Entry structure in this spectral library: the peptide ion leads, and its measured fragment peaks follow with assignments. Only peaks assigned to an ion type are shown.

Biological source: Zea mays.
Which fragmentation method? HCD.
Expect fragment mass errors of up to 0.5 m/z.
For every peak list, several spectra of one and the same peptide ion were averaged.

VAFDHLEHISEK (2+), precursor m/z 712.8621
363.1 / 1.000 y3
476.1 / 0.399 y4
496.6 / 0.522 y8++
613.3 / 0.311 y5
812.4 / 0.614 b7
855.4 / 0.432 y7
921.4 / 0.132 a8
949.3 / 0.475 b8
992.5 / 0.265 y8
993.4 / 0.182 y8 iso1
1107.5 / 0.147 y9
1254.6 / 0.199 y10
Posterior probability: 99%